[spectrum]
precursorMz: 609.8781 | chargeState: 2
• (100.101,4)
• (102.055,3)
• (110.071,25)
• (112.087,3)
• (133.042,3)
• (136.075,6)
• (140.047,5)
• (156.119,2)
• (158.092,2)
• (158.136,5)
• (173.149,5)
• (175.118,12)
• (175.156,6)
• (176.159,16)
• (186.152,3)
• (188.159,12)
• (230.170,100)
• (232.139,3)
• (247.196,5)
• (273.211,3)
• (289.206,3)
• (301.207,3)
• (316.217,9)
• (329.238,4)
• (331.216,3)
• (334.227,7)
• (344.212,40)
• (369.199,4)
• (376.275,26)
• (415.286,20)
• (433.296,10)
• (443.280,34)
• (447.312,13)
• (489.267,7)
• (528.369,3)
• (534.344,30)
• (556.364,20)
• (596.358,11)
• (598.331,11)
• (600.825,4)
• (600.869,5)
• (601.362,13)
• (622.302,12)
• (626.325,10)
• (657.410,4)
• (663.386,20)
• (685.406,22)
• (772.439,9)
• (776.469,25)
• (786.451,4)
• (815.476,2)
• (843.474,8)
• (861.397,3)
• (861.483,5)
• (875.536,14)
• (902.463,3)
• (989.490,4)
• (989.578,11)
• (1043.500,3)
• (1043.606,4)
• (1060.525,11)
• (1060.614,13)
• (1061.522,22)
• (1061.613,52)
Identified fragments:
- 376.275: y1 +K(tmt)
- 447.312: y2 +A
- 534.344: y3 +S
- 663.386: y4 +E
- 776.469: y5 +L
- 875.536: y6 +V
- 344.212: b1 +(tmt)-N
- 443.280: b2 +V
- 556.364: b3 +L
- 685.406: b4 +E
- 772.439: b5 +S
- 843.474: b6 +A
- 316.217: a1
- 415.286: a2
- 528.369: a3
- 657.410: a4
- 815.476: a6
- 600.869: precursor-H2O^2
- 601.362: precursor-NH3^2
- 102.055: Imm-E
- 230.170: whole tag
Call: (tmt)-NVLESAK(tmt)
Confidence: 99%
Mods: a TMT 6/10/11-plex tag on the N-terminus and a TMT 6/10/11-plex tag on K7 | Calculated monoisotopic mass: 1217.7385 Da | Backbone bonds with an ion: 6 of 6 | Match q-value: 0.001 | Protein match: Acid ceramidase (NEMVEDRAFT_v1g246414, A7SNP3) | Position in protein: 265-271 | Taxon: Nematostella vectensis | Residues the ladder does not order: none

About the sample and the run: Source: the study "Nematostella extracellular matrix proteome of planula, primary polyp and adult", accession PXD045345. Species: Nematostella vectensis. Experimental condition: material: decellularized mesoglea (extracellular matrix). The digestion used trypsin. Source instrument: Q Exactive.